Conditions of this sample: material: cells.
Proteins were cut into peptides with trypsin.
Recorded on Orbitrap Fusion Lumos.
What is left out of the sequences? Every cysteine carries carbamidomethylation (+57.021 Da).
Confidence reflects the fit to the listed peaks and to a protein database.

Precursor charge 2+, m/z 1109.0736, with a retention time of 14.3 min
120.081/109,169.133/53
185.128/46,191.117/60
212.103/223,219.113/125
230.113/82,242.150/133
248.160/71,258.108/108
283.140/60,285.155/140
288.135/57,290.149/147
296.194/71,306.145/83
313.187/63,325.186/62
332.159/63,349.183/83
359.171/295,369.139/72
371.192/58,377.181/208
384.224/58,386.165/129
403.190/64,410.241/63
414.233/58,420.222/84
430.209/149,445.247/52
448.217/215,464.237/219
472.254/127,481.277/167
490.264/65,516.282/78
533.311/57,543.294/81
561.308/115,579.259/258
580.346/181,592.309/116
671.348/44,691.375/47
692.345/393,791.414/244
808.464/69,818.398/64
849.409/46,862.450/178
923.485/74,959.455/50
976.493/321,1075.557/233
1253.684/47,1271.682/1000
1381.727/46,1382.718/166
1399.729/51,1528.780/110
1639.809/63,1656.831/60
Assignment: ASAFALQEQPVVNAVIDDTTK
Assignment confidence: 99%
PTMs: none | Monoisotopic mass: 2216.1325 Da | Precursor error: +0.1 ppm | Matched intensity: 84% | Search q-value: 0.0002 | Order not shown by the fragments: A1-A3, P10-V11, D18-T19, T20-K21
What each peak is: 120.081 immonium F, 185.128 int. AL, 191.117 int. AF-CO, 212.103 b3-H2O, 219.113 int. AF, 230.113 b3, 242.150 int. LQ, 248.160 y2, 258.108 int. QE, 285.155 int. VNA, 288.135 int. SAF-H2O, 290.149 int. AFA, 296.194 int. PVV, 306.145 int. SAF, 313.187 int. ALQ, 325.186 int. QPV, 359.171 b4-H2O, 371.192 int. LQE, 377.181 b4, 384.224 int. VVNA, 386.165 int. QEQ, 410.241 int. PVVN, 420.222 a5, 430.209 b5-H2O, 448.217 b5, 464.237 y4, 481.277 int. PVVNA, 543.294 b6-H2O, 579.259 y5, 580.346 int. PVVNAV, 671.348 b7-H2O, 691.375 y13-H2O^2+, 692.345 y6, 791.414 y7, 818.398 b8, 862.450 y8, 959.455 y9-NH3, 976.493 y9, 1075.557 y10, 1271.682 y12, 1381.727 y13-H2O, 1382.718 y13-NH3, 1399.729 y13, 1528.780 y14, 1639.809 y15-NH3, 1656.831 y15